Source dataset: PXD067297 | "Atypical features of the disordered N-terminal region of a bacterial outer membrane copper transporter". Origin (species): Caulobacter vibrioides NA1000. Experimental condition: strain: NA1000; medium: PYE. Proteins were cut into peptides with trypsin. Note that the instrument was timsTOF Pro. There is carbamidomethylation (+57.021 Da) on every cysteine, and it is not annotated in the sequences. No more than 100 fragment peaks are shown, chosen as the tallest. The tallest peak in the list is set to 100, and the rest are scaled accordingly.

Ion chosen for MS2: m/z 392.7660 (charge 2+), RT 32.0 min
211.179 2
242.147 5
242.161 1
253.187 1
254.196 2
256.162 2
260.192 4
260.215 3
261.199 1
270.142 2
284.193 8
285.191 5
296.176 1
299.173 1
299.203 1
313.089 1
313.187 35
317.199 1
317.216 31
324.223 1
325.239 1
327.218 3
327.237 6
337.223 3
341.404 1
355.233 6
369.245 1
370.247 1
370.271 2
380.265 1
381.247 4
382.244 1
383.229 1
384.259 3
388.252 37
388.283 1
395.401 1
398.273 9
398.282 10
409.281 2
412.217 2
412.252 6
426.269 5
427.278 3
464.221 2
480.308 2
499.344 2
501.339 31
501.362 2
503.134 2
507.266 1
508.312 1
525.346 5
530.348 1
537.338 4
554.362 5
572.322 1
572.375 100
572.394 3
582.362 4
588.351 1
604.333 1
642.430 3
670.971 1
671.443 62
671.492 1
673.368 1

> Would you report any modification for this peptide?
No modifications to list.

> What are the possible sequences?
IVALAGLK (0.99)

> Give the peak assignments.
y6 (572.375), y7 (671.443), y4 (388.252), ALAG internal (313.187), y3 (317.216), y5 (501.339), b3 (284.193), VALA internal (355.233), LAG internal (242.147), b6 (525.346), y2 (260.192), parent-NH3(2+) (384.259), y3-H2O (299.203)

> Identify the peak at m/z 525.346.
m/z 525.346 is b6: the first 6 residues (IVALAG), charge 1+.

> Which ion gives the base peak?
Identity of m/z 572.375: y6 - the last 6 residues (ALAGLK), charge 1+.

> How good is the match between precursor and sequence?
m/z (calc) = 392.7682; error = -5.6 ppm.

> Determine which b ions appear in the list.
b3 and b6.